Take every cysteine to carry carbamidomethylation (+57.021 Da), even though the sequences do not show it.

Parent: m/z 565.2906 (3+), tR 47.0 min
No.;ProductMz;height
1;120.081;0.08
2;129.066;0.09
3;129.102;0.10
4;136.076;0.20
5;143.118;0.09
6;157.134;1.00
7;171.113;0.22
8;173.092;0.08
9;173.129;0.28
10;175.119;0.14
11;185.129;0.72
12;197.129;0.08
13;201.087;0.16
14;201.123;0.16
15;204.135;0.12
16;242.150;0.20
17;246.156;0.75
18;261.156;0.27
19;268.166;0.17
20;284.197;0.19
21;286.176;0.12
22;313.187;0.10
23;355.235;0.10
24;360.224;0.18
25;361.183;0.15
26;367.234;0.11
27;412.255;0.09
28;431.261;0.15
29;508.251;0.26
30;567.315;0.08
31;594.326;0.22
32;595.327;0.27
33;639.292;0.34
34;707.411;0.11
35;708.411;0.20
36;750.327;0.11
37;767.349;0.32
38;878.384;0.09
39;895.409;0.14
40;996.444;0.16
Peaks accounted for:
175.119 → y1 +R
246.156 → y2 +A
361.183 → y3 +D
508.251 → y4 +F
639.292 → y5 +M
767.349 → y6 +Q
895.409 → y7 +Q
185.129 → b2 +AL
286.176 → b3 +T
750.327 → y6-NH3
878.384 → y7-NH3
268.166 → b3-H2O
367.234 → b4-H2O
567.315 → b6-H2O
157.134 → a2
143.118 → int. VA-CO
171.113 → int. VA
173.092 → int. AE-CO
173.129 → int. TV-CO
201.087 → int. AE
201.123 → int. TV
120.081 → imm. F
Candidate: ALTVAELTQQMFDAR 99%
Formula: C73H120N20O24S
Monoisotopic mass: 1692.8505 Da
Bond coverage: 9 of 14
Precursor neutral mass: 1692.850 Da
Order taken from the database: A1-L2, V4-T8

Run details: enzyme=trypsin. The mass spectrometer was Q Exactive.